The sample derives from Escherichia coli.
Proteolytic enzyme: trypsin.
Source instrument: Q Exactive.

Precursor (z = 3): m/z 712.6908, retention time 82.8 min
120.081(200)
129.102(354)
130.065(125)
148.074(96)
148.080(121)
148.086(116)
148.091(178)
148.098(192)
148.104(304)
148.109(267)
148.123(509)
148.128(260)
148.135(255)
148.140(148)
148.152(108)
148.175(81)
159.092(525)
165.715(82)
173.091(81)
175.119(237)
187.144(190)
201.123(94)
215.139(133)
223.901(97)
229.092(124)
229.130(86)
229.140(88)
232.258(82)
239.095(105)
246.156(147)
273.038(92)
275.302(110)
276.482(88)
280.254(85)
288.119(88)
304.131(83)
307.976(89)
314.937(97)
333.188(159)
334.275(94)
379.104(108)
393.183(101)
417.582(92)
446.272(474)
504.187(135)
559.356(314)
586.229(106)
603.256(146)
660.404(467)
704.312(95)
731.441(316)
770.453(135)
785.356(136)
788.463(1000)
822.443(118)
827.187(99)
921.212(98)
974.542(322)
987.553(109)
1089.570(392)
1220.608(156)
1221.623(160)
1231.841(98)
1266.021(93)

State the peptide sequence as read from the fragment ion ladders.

Taking the precursor at m/z 712.6908 with its charge of 3+, we get a neutral mass of 2135.051 Da.

For the y series, read from the C-terminus and start from water plus a proton (19.018):
y1 175.119: +156.101 = R
y2 246.156: +71.037 = A
y3 333.188: +87.032 = S
y4 446.272: +113.084 = L/I
y5 559.356: +113.084 = L/I
y6 660.404: +101.048 = T
y7 731.441: +71.037 = A
y8 788.463: +57.022 = G
y9 974.542: +186.079 = W
y10 1089.570: +115.028 = D
y11 1220.608: +131.038 = M
Last y ion to whole peptide (MH+): 915.45 = a gap that this step does not resolve

b ions read from the N-terminal end; the starting point is a proton (1.007):
b2 229.092: +228.085 = a gap, perhaps M + P, or N + N
b(n) 504.187: +275.095 = a gap, perhaps M(+15.99) + Q
b(n) 603.256: +99.069 = V

Across the two ladders, b 603.256 to the complement of y 1220.608: 313.20 = a gap that this step does not resolve

These steps get as far as (228.085 Da)(275.095 Da)V(313.20 Da)MDWGATLLSAR, leaving the gaps open. Leu and Ile weigh the same, so both are written L.

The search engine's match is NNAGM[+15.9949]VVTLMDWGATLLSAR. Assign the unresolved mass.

228.085 = NN (calculated 228.086)
275.095 = AGM[+15.9949] (calculated 275.094)
313.20 = VTL (calculated 313.200)
The peptide's calculated mass is 2135.050 Da.

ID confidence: 99%
Assignments:
159.092	immonium W
173.091	internal-AT
175.119	y1
187.144	internal-TL-28
201.123	internal-VT
215.139	internal-TL
229.092	b2
229.130	y2-17
246.156	y2
304.131	internal-GM[+15.9949]V
333.188	y3
446.272	y4
504.187	b5
559.356	y5
586.229	b6-17
603.256	b6
660.404	y6
731.441	y7
770.453	y8-18
785.356	b8-18
788.463	y8
974.542	y9
1089.570	y10
1220.608	y11